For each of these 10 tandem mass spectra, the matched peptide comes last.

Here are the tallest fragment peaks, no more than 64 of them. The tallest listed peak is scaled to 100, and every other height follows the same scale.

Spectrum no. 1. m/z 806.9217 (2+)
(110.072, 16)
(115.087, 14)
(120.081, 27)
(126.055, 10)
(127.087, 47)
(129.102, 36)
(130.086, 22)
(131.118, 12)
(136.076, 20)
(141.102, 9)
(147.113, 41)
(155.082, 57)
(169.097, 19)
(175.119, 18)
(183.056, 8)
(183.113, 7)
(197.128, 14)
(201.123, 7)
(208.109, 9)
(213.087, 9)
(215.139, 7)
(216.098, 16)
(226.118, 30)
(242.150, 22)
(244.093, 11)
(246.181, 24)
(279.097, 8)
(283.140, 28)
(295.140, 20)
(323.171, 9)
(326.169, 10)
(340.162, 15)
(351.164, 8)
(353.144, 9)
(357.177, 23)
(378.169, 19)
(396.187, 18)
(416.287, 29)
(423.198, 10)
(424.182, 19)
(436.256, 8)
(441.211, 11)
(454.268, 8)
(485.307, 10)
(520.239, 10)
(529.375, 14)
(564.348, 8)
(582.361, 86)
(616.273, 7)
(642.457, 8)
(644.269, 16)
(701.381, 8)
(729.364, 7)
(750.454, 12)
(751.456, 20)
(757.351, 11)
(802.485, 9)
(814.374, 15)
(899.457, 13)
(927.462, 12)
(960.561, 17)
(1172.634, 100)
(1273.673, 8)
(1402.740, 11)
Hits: {"GPANTPDSAC(+57.02)LLGIVK": "99%"}
Peak identities: a2 (127.087), y1-H2O (129.102), y1-NH3 (130.086), internal PA-CO (141.102), y1 (147.113), b2 (155.082), internal PA (169.097), b3-H2O (208.109), internal PD (213.087), internal NT (216.098), b3 (226.118), y2 (246.181), internal PAN (283.140), b4 (340.162), y4 (416.287), b5-H2O (423.198), b5-NH3 (424.182), b5 (441.211), y5 (529.375), y6 (642.457), internal PDSAC(+57.02)L (644.269), y7 (802.485), y9 (960.561), y11 (1172.634), y12 (1273.673)

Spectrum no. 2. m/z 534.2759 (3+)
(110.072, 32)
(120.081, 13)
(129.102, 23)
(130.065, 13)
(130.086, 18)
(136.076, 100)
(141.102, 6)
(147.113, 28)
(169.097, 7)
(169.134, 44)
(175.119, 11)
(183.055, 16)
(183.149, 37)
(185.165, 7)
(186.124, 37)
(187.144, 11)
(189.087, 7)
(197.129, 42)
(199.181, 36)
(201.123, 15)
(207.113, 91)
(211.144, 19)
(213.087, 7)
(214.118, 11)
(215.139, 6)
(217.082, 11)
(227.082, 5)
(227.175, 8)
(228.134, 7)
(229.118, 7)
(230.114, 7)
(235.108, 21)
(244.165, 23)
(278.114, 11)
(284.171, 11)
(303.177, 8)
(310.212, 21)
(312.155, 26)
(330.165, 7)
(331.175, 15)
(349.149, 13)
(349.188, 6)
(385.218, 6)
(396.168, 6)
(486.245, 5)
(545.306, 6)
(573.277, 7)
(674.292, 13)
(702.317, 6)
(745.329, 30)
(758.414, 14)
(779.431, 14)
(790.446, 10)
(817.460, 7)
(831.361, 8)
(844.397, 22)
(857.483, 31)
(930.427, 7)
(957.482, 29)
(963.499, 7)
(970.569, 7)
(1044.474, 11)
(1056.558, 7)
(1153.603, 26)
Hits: {"AYNVPVLVAC(+57.02)ETHK": "99%"}
Peak identities: immonium H (110.072), y1-H2O (129.102), y1-NH3 (130.086), immonium Y (136.076), y1 (147.113), a2 (207.113), b2 (235.108), y2 (284.171), internal PVL (310.212), b3 (349.149), y3 (385.218), y5 (674.292), y6 (745.329), y7 (844.397), y8 (957.482), y9 (1056.558), y10 (1153.603)

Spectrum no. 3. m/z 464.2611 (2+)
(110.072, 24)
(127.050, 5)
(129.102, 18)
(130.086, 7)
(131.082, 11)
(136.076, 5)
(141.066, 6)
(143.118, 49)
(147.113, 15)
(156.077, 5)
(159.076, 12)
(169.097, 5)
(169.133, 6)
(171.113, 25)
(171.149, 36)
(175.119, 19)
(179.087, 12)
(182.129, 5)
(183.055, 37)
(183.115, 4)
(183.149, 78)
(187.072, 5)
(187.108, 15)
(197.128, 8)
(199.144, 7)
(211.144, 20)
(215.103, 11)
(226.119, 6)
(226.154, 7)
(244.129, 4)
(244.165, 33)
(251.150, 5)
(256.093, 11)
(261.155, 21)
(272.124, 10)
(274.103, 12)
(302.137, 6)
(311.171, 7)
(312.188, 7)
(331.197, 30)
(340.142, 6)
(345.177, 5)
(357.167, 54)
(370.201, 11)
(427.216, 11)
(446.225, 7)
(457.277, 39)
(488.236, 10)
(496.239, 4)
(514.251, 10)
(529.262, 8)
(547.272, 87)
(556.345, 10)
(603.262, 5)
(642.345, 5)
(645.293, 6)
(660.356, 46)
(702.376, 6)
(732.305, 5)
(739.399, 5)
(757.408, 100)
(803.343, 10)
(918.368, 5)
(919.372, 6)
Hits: {"VAPITDSPK": "99%"}
Peak identities: y1-H2O (129.102), y1-NH3 (130.086), a2 (143.118), y1 (147.113), internal AP (169.097), b2 (171.113), internal PI-CO (183.149), internal PI (211.144), y4-NH3^2+ (215.103), y2-H2O (226.154), y2 (244.165), y3 (331.197), y7-H2O^2+ (370.201), internal PITD (427.216), y4 (446.225), internal PITDS (514.251), y5-H2O (529.262), y5 (547.272), y6-H2O (642.345), y6 (660.356), y7-H2O (739.399), y7 (757.408)

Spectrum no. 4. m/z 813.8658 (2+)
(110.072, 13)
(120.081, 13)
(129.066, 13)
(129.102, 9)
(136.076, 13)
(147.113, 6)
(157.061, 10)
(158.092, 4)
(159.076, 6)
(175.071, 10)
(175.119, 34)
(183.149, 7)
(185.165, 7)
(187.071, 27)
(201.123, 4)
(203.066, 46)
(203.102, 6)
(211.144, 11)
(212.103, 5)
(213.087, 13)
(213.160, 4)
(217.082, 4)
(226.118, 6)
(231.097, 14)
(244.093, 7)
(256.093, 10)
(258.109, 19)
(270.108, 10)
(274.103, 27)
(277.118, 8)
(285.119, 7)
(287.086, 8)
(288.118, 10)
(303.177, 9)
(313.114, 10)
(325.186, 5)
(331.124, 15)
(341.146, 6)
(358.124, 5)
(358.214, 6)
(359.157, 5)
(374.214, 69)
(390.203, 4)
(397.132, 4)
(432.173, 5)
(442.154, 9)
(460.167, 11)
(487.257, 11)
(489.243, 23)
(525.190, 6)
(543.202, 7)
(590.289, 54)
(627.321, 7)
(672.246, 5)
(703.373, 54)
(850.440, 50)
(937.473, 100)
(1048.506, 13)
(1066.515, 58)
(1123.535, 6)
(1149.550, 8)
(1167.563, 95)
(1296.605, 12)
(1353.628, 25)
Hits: {"SDAGETESFLTDAQR": "99%"}
Peak identities: immonium F (120.081), internal AG (129.066), y1-NH3 (158.092), internal DA-CO (159.076), a2 (175.071), y1 (175.119), internal DA (187.071), b2 (203.066), internal ET-CO (203.102), internal ET-H2O (213.087), internal ES (217.082), internal ET (231.097), internal DAG (244.093), b3-H2O (256.093), internal AGE (258.109), internal GET-H2O (270.108), b3 (274.103), internal GET (288.118), y2 (303.177), b4-H2O (313.114), b4 (331.124), internal AGET (359.157), y3 (374.214), a5 (432.173), b5-H2O (442.154), b5 (460.167), y4 (489.243), b6-H2O (543.202), y5 (590.289), b7-H2O (672.246), y6 (703.373), y7 (850.440), y8 (937.473), y9-H2O (1048.506), y9 (1066.515), y10-H2O (1149.550), y10 (1167.563), y11 (1296.605), y12 (1353.628)

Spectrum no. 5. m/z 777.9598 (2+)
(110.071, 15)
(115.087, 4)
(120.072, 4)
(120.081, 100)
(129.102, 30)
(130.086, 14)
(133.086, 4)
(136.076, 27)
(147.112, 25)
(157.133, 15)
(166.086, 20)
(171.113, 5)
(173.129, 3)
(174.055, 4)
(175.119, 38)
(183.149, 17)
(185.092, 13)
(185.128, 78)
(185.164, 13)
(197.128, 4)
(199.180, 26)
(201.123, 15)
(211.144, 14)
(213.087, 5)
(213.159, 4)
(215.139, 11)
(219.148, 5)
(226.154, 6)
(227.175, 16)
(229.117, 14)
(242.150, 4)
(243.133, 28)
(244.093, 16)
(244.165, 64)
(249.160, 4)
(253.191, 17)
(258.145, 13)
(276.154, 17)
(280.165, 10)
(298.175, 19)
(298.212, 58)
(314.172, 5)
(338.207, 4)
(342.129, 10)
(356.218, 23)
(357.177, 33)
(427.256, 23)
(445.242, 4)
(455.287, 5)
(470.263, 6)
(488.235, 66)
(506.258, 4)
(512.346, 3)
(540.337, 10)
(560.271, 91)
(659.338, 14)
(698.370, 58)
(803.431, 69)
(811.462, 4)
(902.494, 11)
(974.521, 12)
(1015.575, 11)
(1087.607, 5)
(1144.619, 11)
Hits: {"LALIELVPSLFDPK": "99%"}
Peak identities: immonium F (120.081), y1-H2O (129.102), y1-NH3 (130.086), y1 (147.112), a2 (157.133), b2 (185.128), y2-H2O (226.154), y2 (244.165), internal PSL-H2O (280.165), internal PSL (298.175), b3 (298.212), internal LIE-H2O (338.207), internal LIE (356.218), internal ALIE (427.256), internal PSLF (445.242), internal IELV (455.287), y4 (506.258), a5 (512.346), b5 (540.337), internal PSLFD (560.271), y7 (803.431), y8 (902.494), y9 (1015.575), y10 (1144.619)

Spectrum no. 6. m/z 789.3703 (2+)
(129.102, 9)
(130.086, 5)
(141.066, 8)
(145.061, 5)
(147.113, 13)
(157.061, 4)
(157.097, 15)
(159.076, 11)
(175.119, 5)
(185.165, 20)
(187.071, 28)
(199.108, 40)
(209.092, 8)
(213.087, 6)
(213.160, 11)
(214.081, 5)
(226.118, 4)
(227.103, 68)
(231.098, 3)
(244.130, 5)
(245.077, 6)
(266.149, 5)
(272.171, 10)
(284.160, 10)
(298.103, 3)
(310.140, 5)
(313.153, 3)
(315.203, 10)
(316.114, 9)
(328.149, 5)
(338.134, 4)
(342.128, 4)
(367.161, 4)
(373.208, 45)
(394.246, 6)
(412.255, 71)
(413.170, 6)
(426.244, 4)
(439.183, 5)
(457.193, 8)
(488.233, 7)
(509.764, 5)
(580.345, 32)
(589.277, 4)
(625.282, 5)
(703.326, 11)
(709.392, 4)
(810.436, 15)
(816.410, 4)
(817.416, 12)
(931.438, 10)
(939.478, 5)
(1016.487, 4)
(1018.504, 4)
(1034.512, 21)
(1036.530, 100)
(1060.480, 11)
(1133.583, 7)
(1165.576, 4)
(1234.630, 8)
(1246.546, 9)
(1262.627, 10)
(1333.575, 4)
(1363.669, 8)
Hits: {"ADEPEPETEPAPPAK": "99%"}
Peak identities: y1-H2O (129.102), y1-NH3 (130.086), y1 (147.113), a2 (159.076), b2 (187.071), internal EP-CO (199.108), internal EP-H2O (209.092), internal ET-H2O (213.087), internal EP (227.103), internal ET (231.098), internal DE (245.077), internal PAP (266.149), b3-H2O (298.103), internal PET-H2O (310.140), y3 (315.203), b3 (316.114), internal PET (328.149), internal DEP (342.128), y4-H2O (394.246), y4 (412.255), b4 (413.170), internal EPET (457.193), y10-H2O^2+ (509.764), y6 (580.345), internal PETEPA (625.282), y7 (709.392), y8 (810.436), y9 (939.478), y10 (1036.530), y11 (1165.576), y12 (1262.627)

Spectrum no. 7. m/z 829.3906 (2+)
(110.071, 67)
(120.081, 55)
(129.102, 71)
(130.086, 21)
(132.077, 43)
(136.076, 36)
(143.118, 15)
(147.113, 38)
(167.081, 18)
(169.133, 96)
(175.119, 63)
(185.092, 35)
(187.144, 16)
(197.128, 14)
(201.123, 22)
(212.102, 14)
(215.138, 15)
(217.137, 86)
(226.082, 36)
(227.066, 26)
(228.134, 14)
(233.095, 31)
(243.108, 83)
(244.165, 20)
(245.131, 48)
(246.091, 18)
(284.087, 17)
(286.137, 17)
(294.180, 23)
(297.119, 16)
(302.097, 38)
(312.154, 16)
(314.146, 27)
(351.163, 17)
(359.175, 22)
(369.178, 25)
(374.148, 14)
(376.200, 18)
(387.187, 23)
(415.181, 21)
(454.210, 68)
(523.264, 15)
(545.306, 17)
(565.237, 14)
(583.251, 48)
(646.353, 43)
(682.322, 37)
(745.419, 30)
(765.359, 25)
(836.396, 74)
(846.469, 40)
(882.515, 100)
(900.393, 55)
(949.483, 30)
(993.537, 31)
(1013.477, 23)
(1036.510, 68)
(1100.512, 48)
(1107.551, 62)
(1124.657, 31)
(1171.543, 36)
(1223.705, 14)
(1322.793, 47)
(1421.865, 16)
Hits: {"LMNQASLAM(+15.99)VEC(+57.02)FK": "99%"}
Peak identities: immonium F (120.081), y1-H2O (129.102), y1-NH3 (130.086), y1 (147.113), a2 (217.137), b2 (245.131), y2 (294.180), internal NQA (314.146), b3 (359.175), internal MNQ (374.148), y3 (454.210), y4 (583.251), y5 (682.322), y6-CH4SO (765.359), y7-CH4SO (836.396), y7 (900.393), y8-CH4SO (949.483), y8 (1013.477), y9-CH4SO (1036.510), y9 (1100.512), y10-CH4SO (1107.551), y10 (1171.543)

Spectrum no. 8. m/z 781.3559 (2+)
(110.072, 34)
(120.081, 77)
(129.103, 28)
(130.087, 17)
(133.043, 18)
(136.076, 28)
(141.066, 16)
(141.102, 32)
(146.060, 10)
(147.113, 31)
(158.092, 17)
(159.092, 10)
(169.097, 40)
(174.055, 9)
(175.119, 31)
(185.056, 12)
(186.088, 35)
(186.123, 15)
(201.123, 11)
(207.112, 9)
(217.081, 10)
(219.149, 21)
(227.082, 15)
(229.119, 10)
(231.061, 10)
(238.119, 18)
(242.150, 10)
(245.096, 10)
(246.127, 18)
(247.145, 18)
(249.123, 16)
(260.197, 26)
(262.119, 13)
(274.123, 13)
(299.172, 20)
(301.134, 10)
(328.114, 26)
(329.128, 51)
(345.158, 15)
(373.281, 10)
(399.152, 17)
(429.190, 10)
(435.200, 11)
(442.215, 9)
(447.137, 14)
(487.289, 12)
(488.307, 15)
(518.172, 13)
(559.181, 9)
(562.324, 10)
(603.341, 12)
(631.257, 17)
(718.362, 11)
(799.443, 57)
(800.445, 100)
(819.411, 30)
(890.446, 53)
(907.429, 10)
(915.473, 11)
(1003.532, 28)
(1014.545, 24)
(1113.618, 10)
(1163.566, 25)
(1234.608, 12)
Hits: {"DDPAC(+57.02)LATDDDIIK": "99%"}
Peak identities: y1-H2O (129.103), y1-NH3 (130.087), immonium C(cam) (133.043), y1 (147.113), b2 (231.061), y2 (260.197), b3 (328.114), internal PAC(+57.02) (329.128), internal AC(+57.02)L (345.158), y3 (373.281), b4 (399.152), internal PAC(+57.02)L (442.215), internal TDDD (447.137), y4 (488.307), b5 (559.181), y5 (603.341), y6 (718.362), y7 (819.411), y8 (890.446), y9 (1003.532), y10 (1163.566), y11 (1234.608)

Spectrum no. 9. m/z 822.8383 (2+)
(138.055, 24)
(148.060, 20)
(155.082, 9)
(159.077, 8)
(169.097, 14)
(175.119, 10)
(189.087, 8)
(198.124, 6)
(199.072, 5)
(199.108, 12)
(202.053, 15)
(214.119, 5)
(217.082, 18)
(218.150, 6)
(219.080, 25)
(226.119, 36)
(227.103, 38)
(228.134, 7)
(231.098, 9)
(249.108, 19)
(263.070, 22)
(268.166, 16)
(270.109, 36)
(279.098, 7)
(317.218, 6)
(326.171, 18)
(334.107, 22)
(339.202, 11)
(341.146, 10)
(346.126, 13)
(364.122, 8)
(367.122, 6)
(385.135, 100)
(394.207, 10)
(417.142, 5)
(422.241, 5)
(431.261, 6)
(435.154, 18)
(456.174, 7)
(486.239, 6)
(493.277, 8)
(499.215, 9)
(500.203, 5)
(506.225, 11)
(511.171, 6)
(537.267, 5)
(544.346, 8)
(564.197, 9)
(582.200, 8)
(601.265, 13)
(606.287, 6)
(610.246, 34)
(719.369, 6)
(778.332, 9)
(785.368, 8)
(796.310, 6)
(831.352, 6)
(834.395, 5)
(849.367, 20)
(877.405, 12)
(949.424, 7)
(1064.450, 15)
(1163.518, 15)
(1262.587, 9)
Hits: {"DAPGDDPQPAVAM(+15.99)DTE": "90%"}
Peak identities: y1 (148.060), a2 (159.077), y2-H2O (231.098), y2 (249.108), b4 (341.146), y3-H2O (346.126), b5 (456.174), y4 (511.171), y5-H2O (564.197), y8-CH4SO (785.368), b8 (796.310), y8-H2O (831.352), y8 (849.367)

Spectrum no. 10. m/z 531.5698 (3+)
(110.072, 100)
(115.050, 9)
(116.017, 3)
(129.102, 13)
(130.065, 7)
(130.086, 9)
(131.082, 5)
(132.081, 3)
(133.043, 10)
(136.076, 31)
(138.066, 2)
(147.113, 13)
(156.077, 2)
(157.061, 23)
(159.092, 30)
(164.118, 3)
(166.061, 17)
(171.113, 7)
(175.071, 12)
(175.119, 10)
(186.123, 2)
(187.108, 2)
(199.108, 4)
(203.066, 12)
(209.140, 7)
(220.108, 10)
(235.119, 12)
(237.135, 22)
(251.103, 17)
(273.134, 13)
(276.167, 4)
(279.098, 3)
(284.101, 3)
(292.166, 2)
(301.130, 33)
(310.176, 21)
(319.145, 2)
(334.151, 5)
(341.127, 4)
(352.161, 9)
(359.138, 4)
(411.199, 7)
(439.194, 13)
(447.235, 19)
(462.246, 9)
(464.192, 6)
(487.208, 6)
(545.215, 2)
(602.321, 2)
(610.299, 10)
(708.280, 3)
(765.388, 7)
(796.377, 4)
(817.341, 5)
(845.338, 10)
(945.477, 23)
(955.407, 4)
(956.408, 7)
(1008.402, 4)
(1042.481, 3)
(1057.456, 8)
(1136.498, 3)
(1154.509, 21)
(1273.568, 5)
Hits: {"SDVHPTC(+57.02)WYHYK": "99%"}
Peak identities: immonium H (110.072), y1-H2O (129.102), y1-NH3 (130.086), immonium C(cam) (133.043), immonium Y (136.076), y1 (147.113), immonium W (159.092), internal PT-CO (171.113), a2 (175.071), internal PT (199.108), b2 (203.066), internal VH-CO (209.140), internal HP (235.119), internal VH (237.135), internal YH-CO (273.134), y2-H2O (292.166), internal YH (301.130), y2 (310.176), internal PTC(+57.02)-H2O (341.127), internal DVH (352.161), internal PTC(+57.02) (359.138), a4 (411.199), b4 (439.194), y3 (447.235), internal YHY (464.192), internal WYH (487.208), internal PTC(+57.02)W (545.215), y4 (610.299), internal PTC(+57.02)WY (708.280), y5 (796.377), internal PTC(+57.02)WYH (845.338), y6 (956.408), y7 (1057.456), y8-H2O (1136.498), y8 (1154.509), y9-H2O (1273.568)

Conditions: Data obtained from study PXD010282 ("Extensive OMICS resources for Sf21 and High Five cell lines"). Species listed for the study: Spodoptera frugiperda and Trichoplusia ni. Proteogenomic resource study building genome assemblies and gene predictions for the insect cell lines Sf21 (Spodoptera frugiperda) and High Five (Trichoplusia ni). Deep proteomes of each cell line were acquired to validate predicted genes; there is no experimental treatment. Proteins were proteolysed with trypsin. Charge deconvolution was applied to those fragments whose charge was readable.